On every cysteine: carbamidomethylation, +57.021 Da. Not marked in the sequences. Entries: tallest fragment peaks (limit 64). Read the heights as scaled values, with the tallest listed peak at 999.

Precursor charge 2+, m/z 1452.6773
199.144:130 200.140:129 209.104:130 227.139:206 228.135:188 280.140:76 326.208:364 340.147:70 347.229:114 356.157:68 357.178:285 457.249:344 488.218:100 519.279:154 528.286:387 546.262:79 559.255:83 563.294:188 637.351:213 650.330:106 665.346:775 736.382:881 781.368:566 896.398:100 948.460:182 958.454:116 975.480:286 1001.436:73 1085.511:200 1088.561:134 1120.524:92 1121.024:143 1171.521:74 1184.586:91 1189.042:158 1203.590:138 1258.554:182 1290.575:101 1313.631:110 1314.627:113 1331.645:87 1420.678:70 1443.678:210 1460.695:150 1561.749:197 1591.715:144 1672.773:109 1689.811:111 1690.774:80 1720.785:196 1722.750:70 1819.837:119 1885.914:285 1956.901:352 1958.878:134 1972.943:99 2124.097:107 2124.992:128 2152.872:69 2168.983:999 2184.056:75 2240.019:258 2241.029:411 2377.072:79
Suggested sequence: [+42.0106]-AIVMAHAPDHVEFSVSFQDMSPQYR - 90%
PTMs: acetylation on the N-terminus
Elemental formula: C129H190N34O39S2
Error: +1.0 ppm
Matched intensity: 71%
Bonds covered: 17 of 24
Precursor neutral mass: 2903.340 Da
Order not fixed by the main ion series: A1-I2, P8-D9, S14-V15, F17-Q18, P22-R25
Fragment ions:
199.144:130[a(2)] 200.140:129[?] 209.104:130[internal AH] 227.139:206[b(2)] 228.135:188[?] 280.140:76[internal AHA] 326.208:364[b(3)] 340.147:70[internal MAH] 347.229:114[?] 356.157:68[?] 357.178:285[?] 457.249:344[b(4)] 488.218:100[?] 519.279:154[?] 528.286:387[b(5)] 546.262:79[y(4)-NH3] 559.255:83[?] 563.294:188[y(4)] 637.351:213[a(6)] 650.330:106[y(5)] 665.346:775[b(6)] 736.382:881[b(7)] 781.368:566[y(6)] 896.398:100[y(7)] 948.460:182[b(9)] 958.454:116[?] 975.480:286[?] 1001.436:73[?] 1085.511:200[b(10)] 1088.561:134[?] 1120.524:92[y(19)++] 1121.024:143[y(19)++ M+1] 1171.521:74[y(9)] 1184.586:91[b(11)] 1189.042:158[y(20)++] 1203.590:138[?] 1258.554:182[y(10)] 1290.575:101[?] 1313.631:110[b(12)] 1314.627:113[b(12) M+1] 1331.645:87[?] 1420.678:70[?] 1443.678:210[precursor-H2O++] 1460.695:150[b(13)] 1561.749:197[?] 1591.715:144[y(13)] 1672.773:109[?] 1689.811:111[?] 1690.774:80[?] 1720.785:196[y(14)] 1722.750:70[?] 1819.837:119[y(15)] 1885.914:285[?] 1956.901:352[y(16)] 1958.878:134[?] 1972.943:99[?] 2124.097:107[?] 2124.992:128[?] 2152.872:69[?] 2168.983:999[y(18)] 2184.056:75[?] 2240.019:258[y(19)] 2241.029:411[y(19) M+1] 2377.072:79[y(20)]

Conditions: Species sampled: Bombyx mori. The sample: material: whole animal; time: egg, freshly laid (white); stage: egg. For digestion, trypsin was used. For these measurements the instrument was Orbitrap Exploris 480 and fragmentation was done by HCD.